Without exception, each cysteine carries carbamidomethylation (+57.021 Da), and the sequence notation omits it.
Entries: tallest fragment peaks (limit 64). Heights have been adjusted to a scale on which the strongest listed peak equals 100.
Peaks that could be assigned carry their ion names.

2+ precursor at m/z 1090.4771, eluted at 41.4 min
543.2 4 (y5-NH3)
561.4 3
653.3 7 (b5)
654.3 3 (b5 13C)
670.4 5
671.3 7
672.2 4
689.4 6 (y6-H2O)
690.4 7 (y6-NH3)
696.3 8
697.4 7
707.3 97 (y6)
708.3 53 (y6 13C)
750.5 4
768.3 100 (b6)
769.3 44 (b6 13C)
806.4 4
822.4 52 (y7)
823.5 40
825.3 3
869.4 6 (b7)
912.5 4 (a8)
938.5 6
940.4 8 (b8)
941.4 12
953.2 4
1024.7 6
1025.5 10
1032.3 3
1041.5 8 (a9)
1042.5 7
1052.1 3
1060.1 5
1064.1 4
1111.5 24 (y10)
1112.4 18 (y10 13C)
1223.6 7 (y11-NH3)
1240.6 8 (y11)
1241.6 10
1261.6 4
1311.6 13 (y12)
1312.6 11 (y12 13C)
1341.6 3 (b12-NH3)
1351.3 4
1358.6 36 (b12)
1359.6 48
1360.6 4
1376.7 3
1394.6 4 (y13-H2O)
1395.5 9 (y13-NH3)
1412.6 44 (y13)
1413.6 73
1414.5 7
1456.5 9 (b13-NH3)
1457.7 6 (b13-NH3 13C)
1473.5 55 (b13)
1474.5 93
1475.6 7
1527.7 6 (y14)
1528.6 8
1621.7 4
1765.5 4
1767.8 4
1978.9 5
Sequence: [Gln->pyro-Glu]-QREQQDTAESSDDFGSQLR
Estimated confidence: 90%
Share of listed intensity explained: 61% | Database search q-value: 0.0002

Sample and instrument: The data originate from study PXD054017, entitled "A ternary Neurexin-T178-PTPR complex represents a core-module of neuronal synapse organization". Organisms in this study: Mus musculus and Rattus norvegicus. Experimental condition: material: brain membrane fraction; treatment: affinity purification with anti-NRX1A; method: Orbitrap Elite, CID top10. Protein digestion was performed with trypsin. These are CID spectra. The fragment scans are low resolution (about ±0.5 m/z).